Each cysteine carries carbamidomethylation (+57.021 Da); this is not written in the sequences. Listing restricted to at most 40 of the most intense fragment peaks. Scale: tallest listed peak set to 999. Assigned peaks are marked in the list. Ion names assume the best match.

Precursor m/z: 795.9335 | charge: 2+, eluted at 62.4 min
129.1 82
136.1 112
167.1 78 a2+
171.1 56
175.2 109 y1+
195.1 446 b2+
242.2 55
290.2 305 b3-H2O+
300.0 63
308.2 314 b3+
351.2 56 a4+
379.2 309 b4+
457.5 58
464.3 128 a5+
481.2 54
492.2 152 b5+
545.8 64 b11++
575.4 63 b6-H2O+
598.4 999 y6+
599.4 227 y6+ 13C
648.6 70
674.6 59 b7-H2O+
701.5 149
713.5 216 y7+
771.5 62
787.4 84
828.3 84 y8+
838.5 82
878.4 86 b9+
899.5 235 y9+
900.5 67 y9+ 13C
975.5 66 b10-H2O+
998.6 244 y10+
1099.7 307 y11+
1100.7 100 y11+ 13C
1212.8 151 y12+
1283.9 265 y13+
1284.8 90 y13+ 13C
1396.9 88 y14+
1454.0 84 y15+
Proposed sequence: HGLALTVADDPLAAAR - secure
Modified residues: none
Formula: C69H115N21O22
Mass error: -0.1 ppm
Matched intensity: 85%
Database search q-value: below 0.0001
Protein match: Enoyl-CoA hydratase (MSMEG_4709, A0R1D1)
Location: 170-185
Protein's organism: Mycolicibacterium smegmatis
Observed mass: 1589.852 Da

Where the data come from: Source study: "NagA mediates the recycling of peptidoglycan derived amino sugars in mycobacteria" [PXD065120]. Sample: Mycolicibacterium smegmatis. The sample: material: whole cells; medium: Middlebrook 7H9; time: mid-exponential phase (OD600 0.8); genotype: wild type. Digestion was done with trypsin. Data acquired on Orbitrap Fusion. Fragment m/z values are accurate only to about 0.5.